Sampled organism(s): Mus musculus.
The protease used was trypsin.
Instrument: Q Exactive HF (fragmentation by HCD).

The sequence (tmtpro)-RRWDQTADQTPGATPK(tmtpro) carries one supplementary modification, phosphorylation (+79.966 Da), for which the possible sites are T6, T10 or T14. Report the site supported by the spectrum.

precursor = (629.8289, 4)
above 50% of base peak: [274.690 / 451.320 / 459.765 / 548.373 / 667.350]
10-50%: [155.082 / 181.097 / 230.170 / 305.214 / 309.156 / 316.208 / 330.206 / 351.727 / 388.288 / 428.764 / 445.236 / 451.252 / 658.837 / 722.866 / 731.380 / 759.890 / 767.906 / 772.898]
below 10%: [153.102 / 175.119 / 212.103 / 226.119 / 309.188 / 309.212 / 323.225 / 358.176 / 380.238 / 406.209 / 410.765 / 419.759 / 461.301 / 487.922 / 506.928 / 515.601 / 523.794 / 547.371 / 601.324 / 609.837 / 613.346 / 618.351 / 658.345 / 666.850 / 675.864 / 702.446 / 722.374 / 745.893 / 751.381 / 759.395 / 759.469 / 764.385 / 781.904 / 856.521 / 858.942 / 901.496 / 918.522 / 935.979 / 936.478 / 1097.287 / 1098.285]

The position is T14, as in (tmtpro)-RRWDQTADQTPGAT(ph)PK(tmtpro). A modification at T14 accounts for b10^2 at 781.904 and b12^2 at 858.942, whereas one at T10 does not. b8^3 at 445.236, b8^2 at 667.350 and b9^2 at 731.380 can be explained by T14 but not by T6.

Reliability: almost certain, 99%
Fragment annotation:
m/z 155.082: PG internal
m/z 226.119: PGA internal
m/z 274.690: y2^2
m/z 305.214: tag ion
m/z 309.212: b2^2
m/z 316.208: y3-H3PO4^2
m/z 351.727: y4-H3PO4^2
m/z 380.238: y5-H3PO4^2
m/z 428.764: y6-H3PO4^2
m/z 445.236: b8^3
m/z 451.252: b4-NH3^2
m/z 451.320: y1
m/z 459.765: b4^2
m/z 487.922: b9^3
m/z 523.794: b5^2
m/z 548.373: y2
m/z 601.324: b7-NH3^2
m/z 609.837: b7^2
m/z 658.345: b8-H2O^2
m/z 658.837: b8-NH3^2
m/z 667.350: b8^2
m/z 702.446: y4-H3PO4
m/z 722.374: b9-H2O^2
m/z 722.866: b9-NH3^2
m/z 731.380: b9^2
m/z 759.469: y5-H3PO4
m/z 772.898: b10-H2O^2
m/z 781.904: b10^2
m/z 856.521: y6-H3PO4
m/z 858.942: b12^2
m/z 901.496: b4-NH3
m/z 918.522: b4
m/z 935.979: b14-H3PO4^2
m/z 936.478: b14-H3PO4^2 M+1